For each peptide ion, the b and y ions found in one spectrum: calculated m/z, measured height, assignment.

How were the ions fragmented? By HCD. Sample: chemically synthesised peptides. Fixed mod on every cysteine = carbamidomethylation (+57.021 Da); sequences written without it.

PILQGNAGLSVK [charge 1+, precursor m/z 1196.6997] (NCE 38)
147.113	189	y1
211.144	999	b2
246.181	136	y2
324.228	431	b3
333.213	254	y3
446.297	110	y4
452.287	230	b4
503.319	202	y5
509.308	94	b5
574.356	156	y6
623.351	74	b6
688.399	79	y7
694.388	45	b7
745.420	88	y8
873.479	36	y9
986.563	42	y10

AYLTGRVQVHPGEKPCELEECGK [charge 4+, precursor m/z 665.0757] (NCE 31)
147.113	137	y1
204.134	109	y2
235.108	357	b2
348.192	56	b3
364.165	123	y3
445.248	177	b8^2
511.562	166	y13^3
557.248	71	y14^3
561.234	61	y9^2
563.312	226	b10^2
622.250	79	y5
722.365	78	b19^3
735.334	119	y6
737.021	158	y19^3
765.379	180	b20^3
766.840	999	y13^2
770.704	533	y20^3
808.398	750	y21^3
862.753	94	y22^3
889.489	109	b8
988.557	296	b9
1121.460	213	y9
1125.616	85	b10

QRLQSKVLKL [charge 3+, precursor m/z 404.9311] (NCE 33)
132.102	885	y1
143.087	13	b2^2
199.629	33	b3^2
236.678	27	y4^2
260.197	999	y2
263.658	46	b4^2
285.167	429	b2
300.726	23	y5^2
307.174	21	b5^2
344.242	25	y6^2
371.222	144	b6^2
373.281	330	y3
398.251	795	b3
420.756	679	b7^2
464.813	15	y8^2
472.349	257	y4
477.298	300	b8^2
526.310	616	b4
541.346	256	b9^2
542.864	47	y9^2
600.444	62	y5
613.342	630	b5
687.476	62	y6
741.437	679	b6
815.535	21	y7
840.505	372	b7
953.589	248	b8

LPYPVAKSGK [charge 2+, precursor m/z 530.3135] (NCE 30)
147.113	61	y1
204.134	26	y2
211.144	274	b2
291.166	28	y3
343.713	258	y7^2
374.207	137	b3
419.261	13	y4
425.245	187	y8^2
457.261	11	b9^2
473.771	390	y9^2
490.298	92	y5
589.367	90	y6
686.420	999	y7
849.483	324	y8

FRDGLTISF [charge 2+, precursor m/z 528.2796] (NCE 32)
166.086	999	y1
253.118	913	y2
304.177	117	b2
345.682	37	b6^2
419.204	247	b3
589.309	137	b5
690.357	696	b6
803.441	597	b7
890.473	236	b8

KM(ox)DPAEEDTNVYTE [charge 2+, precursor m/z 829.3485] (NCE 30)
148.060	211	y1
249.108	999	y2
276.138	35	b2
391.165	184	b3
409.173	25	b7^2
412.171	241	y3
466.687	30	b8^2
488.217	11	b4
511.240	14	y4
517.211	110	b9^2
559.254	157	b5
574.232	238	b10^2
623.766	425	b11^2
688.297	228	b6
705.298	51	b12^2
755.822	77	b13^2
817.340	135	b7
932.367	110	b8
1033.414	65	b9
1147.457	324	b10
1246.526	390	b11
1409.589	77	b12

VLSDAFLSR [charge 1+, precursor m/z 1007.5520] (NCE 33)
175.119	286	y1
213.160	53	b2
262.151	62	y2
375.235	57	y3
415.219	49	b4
486.256	107	b5
522.303	59	y4
593.341	999	y5
633.324	106	b6
708.367	36	y6
746.408	34	b7
795.400	32	y7